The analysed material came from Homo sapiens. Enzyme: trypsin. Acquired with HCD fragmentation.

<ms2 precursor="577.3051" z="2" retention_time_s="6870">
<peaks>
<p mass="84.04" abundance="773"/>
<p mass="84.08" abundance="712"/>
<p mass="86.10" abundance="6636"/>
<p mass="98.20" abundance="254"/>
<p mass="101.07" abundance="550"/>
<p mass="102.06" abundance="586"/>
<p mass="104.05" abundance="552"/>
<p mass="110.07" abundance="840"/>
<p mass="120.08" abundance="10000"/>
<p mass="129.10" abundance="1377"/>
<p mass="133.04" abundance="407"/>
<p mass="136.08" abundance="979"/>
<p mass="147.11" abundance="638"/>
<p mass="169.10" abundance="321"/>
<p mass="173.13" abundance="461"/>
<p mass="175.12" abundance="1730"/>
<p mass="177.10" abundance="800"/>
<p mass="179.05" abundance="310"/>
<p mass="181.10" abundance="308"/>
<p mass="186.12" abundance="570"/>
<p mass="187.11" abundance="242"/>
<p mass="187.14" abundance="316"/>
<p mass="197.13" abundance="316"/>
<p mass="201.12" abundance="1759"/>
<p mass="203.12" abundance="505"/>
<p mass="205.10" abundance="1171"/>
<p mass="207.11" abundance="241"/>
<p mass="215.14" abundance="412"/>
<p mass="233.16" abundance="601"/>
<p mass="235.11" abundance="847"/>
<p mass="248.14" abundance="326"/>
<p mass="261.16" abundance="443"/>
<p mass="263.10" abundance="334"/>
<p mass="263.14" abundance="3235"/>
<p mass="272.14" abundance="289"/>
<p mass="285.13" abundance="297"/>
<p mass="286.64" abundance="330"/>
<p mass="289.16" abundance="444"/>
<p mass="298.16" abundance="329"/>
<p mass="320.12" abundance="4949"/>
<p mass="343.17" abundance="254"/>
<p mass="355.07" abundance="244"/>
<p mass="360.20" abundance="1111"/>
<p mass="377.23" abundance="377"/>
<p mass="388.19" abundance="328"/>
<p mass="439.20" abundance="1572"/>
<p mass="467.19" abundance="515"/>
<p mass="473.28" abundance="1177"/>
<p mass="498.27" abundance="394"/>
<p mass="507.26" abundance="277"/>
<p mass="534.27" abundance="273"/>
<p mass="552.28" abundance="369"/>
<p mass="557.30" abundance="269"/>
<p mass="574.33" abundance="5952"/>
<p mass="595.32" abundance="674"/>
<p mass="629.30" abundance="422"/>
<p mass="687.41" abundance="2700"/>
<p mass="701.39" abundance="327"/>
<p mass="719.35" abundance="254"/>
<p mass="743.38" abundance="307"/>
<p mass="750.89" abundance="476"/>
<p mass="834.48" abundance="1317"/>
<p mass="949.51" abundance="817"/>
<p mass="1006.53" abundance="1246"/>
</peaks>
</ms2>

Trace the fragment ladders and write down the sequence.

The neutral mass calculated from the precursor m/z 577.3051 and charge 2+ is 1152.596 Da.

y fragments, read from the C-terminus, starting with one water and one proton (19.018):
y1 175.12: +156.10 = R
y2 289.16: +114.04 = N
y3 360.20: +71.04 = A
y4 473.28: +113.08 = L/I
y5 574.33: +101.05 = T
y6 687.41: +113.08 = L/I
y7 834.48: +147.07 = F
y8 949.51: +115.03 = D
y9 1006.53: +57.02 = G
From the final y ion to the full peptide (MH+): 147.07 = F

b ions: N-terminus first, starting mass one proton (1.007):
b2 205.10: +204.09 = a gap that fits F + G (order open)
b3 320.12: +115.02 = D
b4 467.19: +147.07 = F

FGDFITLANR matches; calculated mass 1152.593 Da. The ladders do not distinguish L from I.

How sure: near certain
Ions assigned: 175.12 y1; 289.16 y2; 360.20 y3; 473.28 y4; 574.33 y5; 687.41 y6; 834.48 y7; 949.51 y8; 1006.53 y9; 205.10 b2; 320.12 b3; 467.19 b4; 272.14 y2-17; 343.17 y3-17; 557.30 y5-17; 177.10 a2; 439.20 a4; 187.14 int(IT-28); 197.13 int(IT-18); 215.14 int(IT); 233.16 int(FI-28); 235.11 int(DF-28); 261.16 int(FI); 263.10 int(DF); 86.10 L/I immonium; 120.08 F immonium